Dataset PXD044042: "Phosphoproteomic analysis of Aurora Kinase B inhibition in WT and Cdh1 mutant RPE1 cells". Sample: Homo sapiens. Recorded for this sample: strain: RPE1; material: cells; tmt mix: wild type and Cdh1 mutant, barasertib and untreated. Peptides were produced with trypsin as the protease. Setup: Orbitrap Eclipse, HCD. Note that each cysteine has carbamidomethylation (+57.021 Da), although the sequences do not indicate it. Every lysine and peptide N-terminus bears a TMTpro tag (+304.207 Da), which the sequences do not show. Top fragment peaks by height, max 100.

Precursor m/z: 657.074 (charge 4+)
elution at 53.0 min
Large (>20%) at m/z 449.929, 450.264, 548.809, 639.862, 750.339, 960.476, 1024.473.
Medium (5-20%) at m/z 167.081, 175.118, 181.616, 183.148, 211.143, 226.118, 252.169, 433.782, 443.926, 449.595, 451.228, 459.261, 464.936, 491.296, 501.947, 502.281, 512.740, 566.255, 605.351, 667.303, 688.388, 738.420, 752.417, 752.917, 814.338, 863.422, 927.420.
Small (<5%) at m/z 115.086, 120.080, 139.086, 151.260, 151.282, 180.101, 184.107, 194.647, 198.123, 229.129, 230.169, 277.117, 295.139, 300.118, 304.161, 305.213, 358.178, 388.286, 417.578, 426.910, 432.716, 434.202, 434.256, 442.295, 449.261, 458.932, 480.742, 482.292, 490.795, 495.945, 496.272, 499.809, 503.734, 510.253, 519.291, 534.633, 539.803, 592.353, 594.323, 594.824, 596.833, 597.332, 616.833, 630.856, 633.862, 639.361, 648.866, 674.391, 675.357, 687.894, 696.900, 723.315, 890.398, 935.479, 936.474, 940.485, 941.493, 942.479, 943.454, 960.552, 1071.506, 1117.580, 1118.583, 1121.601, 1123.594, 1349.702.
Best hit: EKDDLS[Phospho]PQPLM[Oxidation]TDFER (99%)
Modifications: phosphorylation on S6 and oxidation on M11
Chemical formula: C98[13C]14H180N23[15N]4O40PS
Monoisotopic mass: 2624.2690 Da
Intensity explained: 46%
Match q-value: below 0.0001
From protein: Intermembrane lipid transfer protein VPS13D (VPS13D, Q5THJ4)
Protein positions: 1133-1148
Residues whose order the peaks leave open: S6-Q8
Fragment annotation: {"175.118": "y1 +R", "304.161": "y2 +E", "451.228": "y3 +F", "226.118": "y3 2+", "566.255": "y4 +D", "667.303": "y5 +T", "814.338": "y6 +M[Oxidation]", "927.420": "y7 +L", "1024.473": "y8 +P", "512.740": "y8 2+", "434.256": "b1 +E", "433.782": "b2 2+ +K", "491.296": "b3 2+ +D", "548.809": "b4 2+ +D", "605.351": "b5 2+ +L", "434.202": "y3-NH3", "750.339": "y6-CH4SO", "863.422": "y7-CH4SO", "960.476": "y8-CH4SO", "480.742": "y8-CH4SO 2+", "503.734": "y8-H2O 2+", "482.292": "b3-H2O 2+", "539.803": "b4-H2O 2+", "596.833": "b5-NH3 2+", "639.862": "b6-H3PO4 2+", "688.388": "b7-H3PO4 2+", "752.417": "b8-H3PO4 2+", "358.178": "internal-PLM[Oxidation]", "120.080": "immonium F", "305.213": "tag ion", "597.332": "b5-NH3 2+ isotope", "752.917": "b8-H3PO4 2+ isotope"}